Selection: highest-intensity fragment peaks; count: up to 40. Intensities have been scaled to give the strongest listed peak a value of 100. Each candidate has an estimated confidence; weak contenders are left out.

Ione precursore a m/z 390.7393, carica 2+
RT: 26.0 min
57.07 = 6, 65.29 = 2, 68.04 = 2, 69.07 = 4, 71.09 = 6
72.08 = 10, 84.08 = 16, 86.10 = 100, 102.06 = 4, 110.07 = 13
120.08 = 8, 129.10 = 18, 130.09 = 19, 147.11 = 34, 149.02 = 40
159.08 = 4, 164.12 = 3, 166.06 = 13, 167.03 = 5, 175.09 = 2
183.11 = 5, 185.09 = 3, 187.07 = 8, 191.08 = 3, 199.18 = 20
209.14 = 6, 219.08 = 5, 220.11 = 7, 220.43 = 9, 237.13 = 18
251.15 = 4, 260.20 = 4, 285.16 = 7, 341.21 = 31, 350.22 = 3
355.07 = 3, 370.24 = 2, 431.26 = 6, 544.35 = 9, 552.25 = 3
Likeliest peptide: VHLGNLK
Conf.: 99%
Modifications: none
Precursor mass error: -1.7 ppm
Matched intensity: 64%
Bonds covered: 5 of 6
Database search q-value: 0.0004
Source protein: AFG3 like matrix AAA peptidase subunit 2, isoform A (Afg3l2, Q8T4G5)
Protein's organism: Drosophila melanogaster
Order taken from the database: G4-N5
Fragment ions:
y1 147.11
y2 260.20
y4 431.26
y5 544.35
y6^2 341.21
b2 237.13
b3 350.22
y1-H2O 129.10
y1-NH3 130.09
a2 209.14
HL internal 251.15
LGN internal 285.16
V immonium 72.08
K-NH3 immonium 84.08
L/I immonium 86.10
H immonium 110.07

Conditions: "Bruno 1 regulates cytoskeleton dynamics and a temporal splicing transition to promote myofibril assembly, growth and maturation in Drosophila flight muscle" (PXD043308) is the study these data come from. This one is from Drosophila melanogaster. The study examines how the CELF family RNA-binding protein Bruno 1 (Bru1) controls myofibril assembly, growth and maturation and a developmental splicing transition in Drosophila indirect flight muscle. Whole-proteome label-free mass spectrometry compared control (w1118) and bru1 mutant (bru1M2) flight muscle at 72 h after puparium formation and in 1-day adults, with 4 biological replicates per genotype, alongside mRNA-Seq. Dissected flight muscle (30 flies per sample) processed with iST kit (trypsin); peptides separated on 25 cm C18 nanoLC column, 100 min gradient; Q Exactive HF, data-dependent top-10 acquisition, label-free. The sample: material: flight muscle. The peptides result from digestion with trypsin. The spectra come from Q Exactive HF, and fragmentation was by HCD.